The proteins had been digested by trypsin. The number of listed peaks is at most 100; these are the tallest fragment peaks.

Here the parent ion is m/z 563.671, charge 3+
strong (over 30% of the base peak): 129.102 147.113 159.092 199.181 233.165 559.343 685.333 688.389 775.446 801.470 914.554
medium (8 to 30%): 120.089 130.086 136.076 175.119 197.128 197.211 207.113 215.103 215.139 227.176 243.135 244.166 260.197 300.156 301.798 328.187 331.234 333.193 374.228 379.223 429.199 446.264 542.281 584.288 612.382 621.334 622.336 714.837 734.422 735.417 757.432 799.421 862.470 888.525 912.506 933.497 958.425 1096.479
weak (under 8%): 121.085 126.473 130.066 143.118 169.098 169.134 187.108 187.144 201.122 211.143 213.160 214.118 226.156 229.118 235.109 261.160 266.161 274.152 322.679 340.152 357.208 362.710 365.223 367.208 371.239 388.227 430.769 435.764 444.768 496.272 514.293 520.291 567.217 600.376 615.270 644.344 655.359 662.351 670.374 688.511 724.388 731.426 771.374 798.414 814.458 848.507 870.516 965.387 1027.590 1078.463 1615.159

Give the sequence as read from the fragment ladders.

Precursor neutral mass is 1687.991 Da (m/z 563.671, charge state 3+).

y ions in order from the C-terminus, measured from water plus a proton (19.018):
y1 147.113: +128.095 = K
y2 260.197: +113.084 = L/I
y3 331.234: +71.037 = A
y4 446.264: +115.030 = D
y5 559.343: +113.079 = L/I
y6 688.389: +129.046 = E
y7 801.470: +113.081 = L/I
y8 914.554: +113.084 = L/I
From the last y ion up to MH+: 774.44 = residues not identified by this step

With a proton (1.007) as the starting point, the b ladder from the N-terminus reads:
b2 266.161: +265.154 = a gap, perhaps H + K
b3 367.208: +101.047 = T
b(n) 775.446: +408.238 = residues not identified by this step
b(n) 888.525: +113.079 = L/I

Putting the steps together: <265.154>T<408.238>LLELDALK. This is not a full sequence. L = Leu or Ile.

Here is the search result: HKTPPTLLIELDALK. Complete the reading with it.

- HK: calculated 265.154, observed 265.154
- PPTL: calculated 408.237, observed 408.238
Total: 1687.987 Da calculated, 1687.991 Da from the precursor.

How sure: almost certain, 99%
Interpreted peaks:
- 147.11: y1 +K
- 260.20: y2 +L
- 331.23: y3 +A
- 446.26: y4 +D
- 559.34: y5 +L
- 688.39: y6 +E
- 801.47: y7 +I
- 914.55: y8 +L
- 266.16: b2 +HK
- 367.21: b3 +T
- 775.45: b7
- 388.23: b7^2+
- 888.53: b8 +L
- 444.77: b8^2+
- 129.10: y1-H2O
- 130.09: y1-NH3
- 670.37: y6-H2O
- 644.34: b6-H2O
- 322.68: b6-H2O^2+
- 757.43: b7-H2O
- 379.22: b7-H2O^2+
- 870.52: b8-H2O
- 435.76: b8-H2O^2+
- 300.16: internal LDA
- 429.20: internal ELDA